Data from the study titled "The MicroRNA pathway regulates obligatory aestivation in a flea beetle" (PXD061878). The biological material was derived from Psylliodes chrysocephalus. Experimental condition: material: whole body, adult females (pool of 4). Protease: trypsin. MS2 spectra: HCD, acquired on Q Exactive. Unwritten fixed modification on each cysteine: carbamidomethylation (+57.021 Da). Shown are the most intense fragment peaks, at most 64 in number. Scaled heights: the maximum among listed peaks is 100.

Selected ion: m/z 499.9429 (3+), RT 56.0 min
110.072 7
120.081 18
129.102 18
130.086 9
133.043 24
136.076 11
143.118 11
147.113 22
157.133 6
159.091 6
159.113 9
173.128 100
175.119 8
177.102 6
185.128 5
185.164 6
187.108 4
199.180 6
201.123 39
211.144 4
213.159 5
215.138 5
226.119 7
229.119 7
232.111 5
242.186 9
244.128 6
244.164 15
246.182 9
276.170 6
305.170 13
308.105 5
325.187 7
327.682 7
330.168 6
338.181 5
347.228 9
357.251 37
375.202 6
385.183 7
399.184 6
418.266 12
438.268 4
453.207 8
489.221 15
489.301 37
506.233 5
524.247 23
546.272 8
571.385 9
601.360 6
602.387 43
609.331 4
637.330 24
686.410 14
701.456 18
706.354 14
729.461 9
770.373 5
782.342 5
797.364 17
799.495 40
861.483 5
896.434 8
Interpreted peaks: 110.07 imm H, 129.10 y1-H2O, 130.09 y1-NH3, 133.04 imm C(cam), 147.11 y1, 157.13 internal AL-CO, 173.13 a2, 185.13 internal AL, 185.16 internal VL-CO, 201.12 b2, 213.16 internal VL, 226.12 internal AAT-H2O, 244.13 internal AAT, 246.18 y2, 338.18 b3, 347.23 y3, 399.18 b7++, 418.27 y4, 453.21 b4, 489.30 y5, 506.23 b5-H2O, 524.25 b5, 602.39 y6, 637.33 b6, 701.46 y7, 797.36 b7, 861.48 y8, 896.43 b8
Proposed peptide: SIHDALCVLAATVK (99%)
Chemical formula: C65H112N18O20S
Calculated monoisotopic mass: 1496.8021 Da
Matched intensity: 58%
From protein: T-complex protein 1 subunit beta (PSYICH_LOCUS1455, A0A9P0G3Q7)
Protein's organism: Psylliodes chrysocephalus
Precursor neutral mass: 1496.807 Da
Order not shown by the fragments: S1-I2